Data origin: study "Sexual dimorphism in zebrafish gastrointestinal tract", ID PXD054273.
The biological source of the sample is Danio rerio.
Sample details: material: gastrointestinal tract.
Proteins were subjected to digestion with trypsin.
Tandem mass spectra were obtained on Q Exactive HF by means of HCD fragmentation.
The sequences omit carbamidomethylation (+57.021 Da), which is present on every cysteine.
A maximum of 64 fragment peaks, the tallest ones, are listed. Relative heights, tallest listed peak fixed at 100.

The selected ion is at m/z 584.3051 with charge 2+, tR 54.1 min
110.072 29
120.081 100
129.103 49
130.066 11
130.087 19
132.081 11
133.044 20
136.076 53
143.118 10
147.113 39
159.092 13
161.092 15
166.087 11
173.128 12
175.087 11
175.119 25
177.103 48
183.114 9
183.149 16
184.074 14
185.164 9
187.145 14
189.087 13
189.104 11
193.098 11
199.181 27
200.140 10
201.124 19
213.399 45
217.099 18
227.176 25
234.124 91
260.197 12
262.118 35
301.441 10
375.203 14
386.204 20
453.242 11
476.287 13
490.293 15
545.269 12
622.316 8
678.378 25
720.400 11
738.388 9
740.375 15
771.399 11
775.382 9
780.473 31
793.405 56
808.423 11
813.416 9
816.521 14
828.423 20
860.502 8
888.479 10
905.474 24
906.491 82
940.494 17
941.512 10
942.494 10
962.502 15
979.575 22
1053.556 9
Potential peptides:
* NFLDTTLTSR (99%)
Mods: none
Calculated monoisotopic mass: 1166.5932 Da
Share of listed intensity explained: 33%
Bond coverage: 6 of 9
Protein match: Protein-serine/threonine kinase (bckdk, B0R159)
Organism: Danio rerio
Neutral mass: 1166.596 Da
Stretches of unproven order: L7-S9
Labelled peaks:
- F immonium, 120.081
- a2, 234.124
- y8, 906.491
- y7, 793.405
- b2, 262.118
- y6, 678.378
- y1, 175.119
- b3, 375.203
- y4, 476.287
- y8-H2O, 888.479
- y9, 1053.556